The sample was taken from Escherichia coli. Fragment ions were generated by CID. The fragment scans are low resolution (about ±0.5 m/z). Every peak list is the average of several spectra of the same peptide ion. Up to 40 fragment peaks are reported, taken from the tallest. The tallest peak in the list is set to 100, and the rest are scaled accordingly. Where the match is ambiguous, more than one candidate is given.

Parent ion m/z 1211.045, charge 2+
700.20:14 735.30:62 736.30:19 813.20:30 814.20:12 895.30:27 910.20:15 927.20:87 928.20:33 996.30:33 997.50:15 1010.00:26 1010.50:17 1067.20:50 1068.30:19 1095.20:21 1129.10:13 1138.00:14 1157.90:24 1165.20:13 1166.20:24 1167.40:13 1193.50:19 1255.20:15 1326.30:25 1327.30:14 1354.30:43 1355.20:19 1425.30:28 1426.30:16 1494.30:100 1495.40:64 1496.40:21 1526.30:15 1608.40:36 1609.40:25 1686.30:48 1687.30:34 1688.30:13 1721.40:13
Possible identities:
1. LC(+57.02)EHC(+57.02)LNPAC(+57.02)VATC(+57.02)PSGAIYK (firm, 99%)
Intensity explained: 87%
Taxon: Escherichia coli
Ions assigned:
* 735.30 = y7
* 895.30 = y8
* 996.30 = y9
* 1067.20 = y10
* 1166.20 = y11
* 1326.30 = y12
* 1494.30 = y14
* 1608.40 = y15
* 1721.40 = y16
* 1010.00 = y18++
* 700.20 = b5
* 813.20 = b6
* 927.20 = b7
* 1095.20 = b9
* 1255.20 = b10
* 1354.30 = b11
* 1425.30 = b12
* 1526.30 = b13
* 1686.30 = b14
* 1138.00 = b20++
* 910.20 = b7-NH3
* 736.30 = y7 isotope
* 814.20 = b6 isotope
* 928.20 = b7 isotope
* 1068.30 = y10 isotope
* 1327.30 = y12 isotope
* 1355.20 = b11 isotope
* 1426.30 = b12 isotope
* 1495.40 = y14 isotope
* 1609.40 = y15 isotope
* 1687.30 = b14 isotope